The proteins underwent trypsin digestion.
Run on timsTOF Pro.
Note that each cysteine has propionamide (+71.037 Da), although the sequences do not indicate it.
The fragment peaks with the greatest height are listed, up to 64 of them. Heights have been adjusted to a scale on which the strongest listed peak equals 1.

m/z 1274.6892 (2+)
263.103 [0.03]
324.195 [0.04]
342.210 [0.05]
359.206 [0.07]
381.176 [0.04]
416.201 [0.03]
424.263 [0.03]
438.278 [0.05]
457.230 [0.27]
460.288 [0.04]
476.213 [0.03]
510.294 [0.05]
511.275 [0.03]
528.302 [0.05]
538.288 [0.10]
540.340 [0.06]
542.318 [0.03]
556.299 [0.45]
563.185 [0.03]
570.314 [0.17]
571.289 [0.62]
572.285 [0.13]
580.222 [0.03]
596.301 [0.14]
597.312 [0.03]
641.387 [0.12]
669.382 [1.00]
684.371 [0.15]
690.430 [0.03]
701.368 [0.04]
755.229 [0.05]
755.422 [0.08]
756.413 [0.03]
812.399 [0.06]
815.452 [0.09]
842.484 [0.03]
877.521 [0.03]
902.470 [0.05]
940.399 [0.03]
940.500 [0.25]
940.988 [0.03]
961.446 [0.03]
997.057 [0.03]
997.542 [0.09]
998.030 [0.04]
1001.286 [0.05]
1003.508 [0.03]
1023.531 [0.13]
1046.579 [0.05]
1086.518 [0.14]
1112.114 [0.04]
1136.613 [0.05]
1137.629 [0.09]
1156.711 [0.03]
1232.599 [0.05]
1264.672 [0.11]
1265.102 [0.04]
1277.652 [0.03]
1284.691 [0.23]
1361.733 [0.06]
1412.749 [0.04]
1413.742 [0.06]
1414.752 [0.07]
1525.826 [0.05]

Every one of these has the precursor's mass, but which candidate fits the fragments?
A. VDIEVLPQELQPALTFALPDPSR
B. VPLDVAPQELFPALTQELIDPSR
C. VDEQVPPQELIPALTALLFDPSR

VDIEVLPQELQPALTFALPDPSR, option A. Ion matches (b and y): 18 for A, 1 for B and 1 for C.

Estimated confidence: almost certain
Interpreted peaks: 359.21 is y3, 457.23 is b4, 528.30 is a5, 538.29 is b5-H2O, 556.30 is b5, 571.29 is y5, 596.30 is int(PQELQ), 641.39 is a6, 669.38 is b6, 684.37 is y6, 902.47 is y8, 940.50 is y17²⁺, 997.06 is y18²⁺, 1003.51 is y9, 1023.53 is b9, 1046.58 is y19²⁺, 1136.61 is b10, 1264.67 is b11, 1284.69 is y12, 1361.73 is b12, 1412.75 is y13, 1413.74 is y13 isotope, 1414.75 is b13-H2O, 1525.83 is y14